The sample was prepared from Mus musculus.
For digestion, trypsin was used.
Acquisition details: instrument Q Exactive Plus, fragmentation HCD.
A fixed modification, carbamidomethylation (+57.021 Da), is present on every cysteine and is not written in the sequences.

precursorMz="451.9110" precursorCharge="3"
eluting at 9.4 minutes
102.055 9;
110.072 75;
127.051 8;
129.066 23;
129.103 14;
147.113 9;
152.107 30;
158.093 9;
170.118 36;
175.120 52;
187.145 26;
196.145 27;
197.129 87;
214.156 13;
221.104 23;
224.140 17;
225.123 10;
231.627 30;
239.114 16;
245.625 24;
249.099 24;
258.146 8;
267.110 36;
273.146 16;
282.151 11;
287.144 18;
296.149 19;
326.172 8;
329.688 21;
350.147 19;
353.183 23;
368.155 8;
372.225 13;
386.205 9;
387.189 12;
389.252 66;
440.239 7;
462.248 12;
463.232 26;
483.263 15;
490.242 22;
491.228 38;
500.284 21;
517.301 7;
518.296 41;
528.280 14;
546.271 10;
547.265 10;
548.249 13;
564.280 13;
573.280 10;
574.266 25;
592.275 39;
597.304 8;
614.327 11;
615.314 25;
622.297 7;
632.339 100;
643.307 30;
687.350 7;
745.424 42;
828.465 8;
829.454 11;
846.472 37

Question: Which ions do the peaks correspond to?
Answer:
m/z 175.120: y1 +R
m/z 389.252: y2 +K[+86.0368]
m/z 518.296: y3 +E
m/z 632.339: y4 +N
m/z 745.424: y5 +L
m/z 846.472: y6 +T
m/z 158.093: y1-17
m/z 372.225: y2-17
m/z 500.284: y3-18
m/z 614.327: y4-18
m/z 615.314: y4-17
m/z 828.465: y6-18
m/z 483.263: y7-18^2
m/z 224.140: b2-18
m/z 225.123: b2-17
m/z 353.183: b3-18
m/z 490.242: b4-18
m/z 491.228: b4-17
m/z 245.625: b4-18^2
m/z 592.275: b5-17
m/z 296.149: b5-18^2
m/z 214.156: a2
m/z 221.104: int(HT-18)
m/z 239.114: int(HT)
m/z 249.099: int(EH-18)
m/z 267.110: int(EH)
m/z 102.055: imm(E)
m/z 110.072: imm(H)

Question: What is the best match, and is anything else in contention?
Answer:
* QIEHTLNEK[+86.0368]R (prob. 90%)